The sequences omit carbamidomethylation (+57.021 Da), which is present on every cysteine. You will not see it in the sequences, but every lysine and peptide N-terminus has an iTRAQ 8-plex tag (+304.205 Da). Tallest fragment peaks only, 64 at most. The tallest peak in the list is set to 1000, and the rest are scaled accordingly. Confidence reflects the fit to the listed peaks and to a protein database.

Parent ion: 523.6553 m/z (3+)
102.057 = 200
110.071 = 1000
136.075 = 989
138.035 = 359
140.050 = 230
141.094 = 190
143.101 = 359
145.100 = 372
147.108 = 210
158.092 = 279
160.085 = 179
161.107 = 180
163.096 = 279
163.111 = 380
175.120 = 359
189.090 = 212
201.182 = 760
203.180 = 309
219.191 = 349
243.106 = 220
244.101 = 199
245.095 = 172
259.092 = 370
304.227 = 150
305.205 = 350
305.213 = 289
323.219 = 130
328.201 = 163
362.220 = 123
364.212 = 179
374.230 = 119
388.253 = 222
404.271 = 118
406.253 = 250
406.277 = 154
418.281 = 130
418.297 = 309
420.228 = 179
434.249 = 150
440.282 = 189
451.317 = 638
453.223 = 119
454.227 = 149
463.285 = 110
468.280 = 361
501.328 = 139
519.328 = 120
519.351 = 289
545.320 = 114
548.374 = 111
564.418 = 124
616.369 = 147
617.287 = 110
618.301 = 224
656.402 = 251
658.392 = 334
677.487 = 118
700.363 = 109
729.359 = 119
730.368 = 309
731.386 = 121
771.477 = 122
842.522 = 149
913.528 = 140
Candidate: TLHAALLAEGIR
Reliability: near certain
Other candidates: nothing close
Modified residues: only the fixed ones | Elemental formula: C63[13C]7H121N20[15N]O19 | Error: +5.6 ppm | Bonds covered: 7 of 11 | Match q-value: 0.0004 | Protein: glucan endo-1,3-beta-D-glucosidase (Ahy_A04g017157, A0A445DA68) | Protein positions: 137-148 | Protein's organism: Arachis hypogaea | Neutral mass: 1567.944 Da
Fragment matches: 175.120 [y1+], 658.392 [y6+], 771.477 [y7+], 842.522 [y8+], 913.528 [y9+], 406.253 [b1+], 519.351 [b2+], 656.402 [b3+], 158.092 [y1-NH3+], 328.201 [y3-NH3+], 501.328 [b2-H2O+], 102.057 [E immonium], 110.071 [H immonium], 305.213 [whole tag]

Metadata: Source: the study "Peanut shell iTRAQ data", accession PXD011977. Organism of origin: Arachis hypogaea. Conditions of this sample: run type: fraction series; material: shell; extract: high-pH reversed-phase peptide fraction; itraq channels: mixed treatment conditions. The enzyme used for digestion was trypsin. The peptides were measured on TripleTOF 5600.